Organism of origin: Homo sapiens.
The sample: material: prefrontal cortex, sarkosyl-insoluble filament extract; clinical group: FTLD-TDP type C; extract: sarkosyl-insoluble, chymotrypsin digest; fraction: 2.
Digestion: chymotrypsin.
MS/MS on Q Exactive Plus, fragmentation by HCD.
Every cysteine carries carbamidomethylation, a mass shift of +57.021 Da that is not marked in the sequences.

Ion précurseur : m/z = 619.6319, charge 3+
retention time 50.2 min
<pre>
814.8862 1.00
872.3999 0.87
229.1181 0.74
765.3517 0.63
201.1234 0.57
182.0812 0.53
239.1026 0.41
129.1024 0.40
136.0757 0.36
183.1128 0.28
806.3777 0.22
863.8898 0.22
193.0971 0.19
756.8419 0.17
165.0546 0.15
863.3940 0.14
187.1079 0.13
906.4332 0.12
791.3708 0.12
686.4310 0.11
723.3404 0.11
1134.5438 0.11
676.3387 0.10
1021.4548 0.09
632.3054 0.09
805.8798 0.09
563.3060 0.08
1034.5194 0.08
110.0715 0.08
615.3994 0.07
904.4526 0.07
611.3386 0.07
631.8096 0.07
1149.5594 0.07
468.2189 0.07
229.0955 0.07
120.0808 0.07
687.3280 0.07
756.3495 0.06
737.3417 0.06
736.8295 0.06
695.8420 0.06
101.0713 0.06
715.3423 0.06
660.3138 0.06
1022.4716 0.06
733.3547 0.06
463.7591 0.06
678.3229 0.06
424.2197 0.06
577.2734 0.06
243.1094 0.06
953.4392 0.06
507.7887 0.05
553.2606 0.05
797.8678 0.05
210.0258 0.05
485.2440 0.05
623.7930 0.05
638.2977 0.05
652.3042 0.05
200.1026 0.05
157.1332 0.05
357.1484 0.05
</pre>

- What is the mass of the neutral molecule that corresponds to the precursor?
  The calculation (m/z − 1.00728) × 3 returns 1855.874 Da.

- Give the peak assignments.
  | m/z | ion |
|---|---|
| 182.0812 | y1 +Y |
| 239.1026 | y2 +G |
| 723.3404 | y7 |
| 953.4392 | y9 +TE |
| 765.3517 | y14 2+ |
| 814.8862 | y15 2+ +V |
| 872.3999 | y16 2+ +D |
| 229.1181 | b2 +ID |
| 904.4526 | b8 |
| 1134.5438 | b10 +TE |
| 468.2189 | y9-H2O 2+ |
| 756.3495 | y14-H2O 2+ |
| 756.8419 | y14-NH3 2+ |
| 805.8798 | y15-H2O 2+ |
| 806.3777 | y15-NH3 2+ |
| 863.3940 | y16-H2O 2+ |
| 863.8898 | y16-NH3 2+ |
| 201.1234 | a2 |
| 243.1094 | int. NGA |
| 120.0808 | immonium F |
| 136.0757 | immonium Y |

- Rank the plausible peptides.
  IDVGSRFETEKNNGAGY, very strong, 99%

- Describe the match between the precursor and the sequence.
  The calculated m/z comes out at 619.6306, for an error of +2.1 ppm.

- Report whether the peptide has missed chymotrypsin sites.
  1, after F7.

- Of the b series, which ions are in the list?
  b2, b8 and b10.